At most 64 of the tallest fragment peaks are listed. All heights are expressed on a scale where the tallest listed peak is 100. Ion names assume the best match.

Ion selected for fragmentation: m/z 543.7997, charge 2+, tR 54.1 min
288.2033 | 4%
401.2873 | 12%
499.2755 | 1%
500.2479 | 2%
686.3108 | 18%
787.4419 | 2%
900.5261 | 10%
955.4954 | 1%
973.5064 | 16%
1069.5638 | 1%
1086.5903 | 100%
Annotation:
288.2033: y2
401.2873: y3
900.5261: y7
686.3108: b6
955.4954: b8
1086.5903: parent
500.2479: int(VRED)
Possible sequences:
* GEVREDLRL	99%
Molecular formula: C45H79N15O16 | Error: +1.8 ppm | Cleavages seen: 4 of 8 | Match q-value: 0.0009 | From protein: Eukaryotic translation initiation factor 5A-1 (EIF5A, P63241) | Organism: Homo sapiens | Measured neutral mass: 1085.585 Da | Residues the ladder does not order: G1-E2, V3-D6

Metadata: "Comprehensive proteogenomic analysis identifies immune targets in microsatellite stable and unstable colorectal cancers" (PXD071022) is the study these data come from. The sample derives from Homo sapiens. Sample conditions: material: primary tumor tissue (colon); clinical group: colorectal adenocarcinoma; extract: HLA class I peptides (W6/32 immunoprecipitation). Take into account that no protease digestion was applied to these peptides. The experiment used Orbitrap Ascend as its mass spectrometer.